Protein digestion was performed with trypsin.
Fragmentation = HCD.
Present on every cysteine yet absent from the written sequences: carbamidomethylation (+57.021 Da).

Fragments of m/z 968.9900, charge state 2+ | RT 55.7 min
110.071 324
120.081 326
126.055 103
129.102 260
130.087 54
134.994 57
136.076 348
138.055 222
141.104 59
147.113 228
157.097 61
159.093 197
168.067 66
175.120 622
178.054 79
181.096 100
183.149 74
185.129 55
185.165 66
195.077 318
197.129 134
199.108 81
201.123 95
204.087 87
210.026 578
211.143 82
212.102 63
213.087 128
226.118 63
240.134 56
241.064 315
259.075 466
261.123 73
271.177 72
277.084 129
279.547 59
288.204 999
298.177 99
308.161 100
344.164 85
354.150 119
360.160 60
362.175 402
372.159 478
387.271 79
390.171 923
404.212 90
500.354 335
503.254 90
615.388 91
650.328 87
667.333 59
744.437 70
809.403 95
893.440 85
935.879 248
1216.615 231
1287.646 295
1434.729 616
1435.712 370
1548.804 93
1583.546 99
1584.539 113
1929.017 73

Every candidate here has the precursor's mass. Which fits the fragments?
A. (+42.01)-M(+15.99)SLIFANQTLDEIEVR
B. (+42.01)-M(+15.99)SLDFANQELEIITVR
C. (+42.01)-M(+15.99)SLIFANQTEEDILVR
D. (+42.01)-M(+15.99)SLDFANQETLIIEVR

C

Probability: 95%
Assignments: 175.120 is y1, 387.271 is y3, 500.354 is y4, 615.388 is y5, 744.437 is y6, 1216.615 is y10, 1287.646 is y11, 1434.729 is y12, 277.084 is b2, 390.171 is b3, 503.254 is b4, 650.328 is b5, 213.087 is b2-CH4SO, 259.075 is b2-H2O, 372.159 is b3-H2O, 362.175 is a3, 201.123 is internal SL, 120.081 is F immonium